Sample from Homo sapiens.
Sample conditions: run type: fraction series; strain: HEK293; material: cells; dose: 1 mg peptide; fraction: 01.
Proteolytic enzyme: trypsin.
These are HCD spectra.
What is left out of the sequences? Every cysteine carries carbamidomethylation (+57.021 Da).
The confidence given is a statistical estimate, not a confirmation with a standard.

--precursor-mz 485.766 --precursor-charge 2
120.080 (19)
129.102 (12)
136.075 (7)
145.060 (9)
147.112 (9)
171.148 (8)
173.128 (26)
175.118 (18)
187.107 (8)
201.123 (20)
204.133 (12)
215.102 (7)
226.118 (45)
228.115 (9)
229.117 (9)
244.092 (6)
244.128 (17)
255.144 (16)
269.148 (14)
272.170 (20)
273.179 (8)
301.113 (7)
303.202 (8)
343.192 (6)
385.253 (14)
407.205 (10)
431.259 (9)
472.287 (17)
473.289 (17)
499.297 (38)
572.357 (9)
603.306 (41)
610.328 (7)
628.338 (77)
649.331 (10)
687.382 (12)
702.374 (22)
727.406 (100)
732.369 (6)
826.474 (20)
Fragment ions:
145.060  b1
175.118  y1
201.123  internal VE-CO
226.118  b2-H2O
229.117  internal VE
244.092  internal EN
244.128  b2
255.144  y2-NH3
272.170  y2
343.192  b3
385.253  y3
499.297  y4
610.328  y5-H2O
628.338  y5
727.406  y6
826.474  y7
Peptide call: (carb)-TVVENLPR
ID confidence: 99%
PTMs: carbamylation on the N-terminus; Chemical formula: C41H71N13O14; Matched intensity: 58%; Protein's organism: Homo sapiens; Observed mass: 969.517 Da; Order not shown by the fragments: none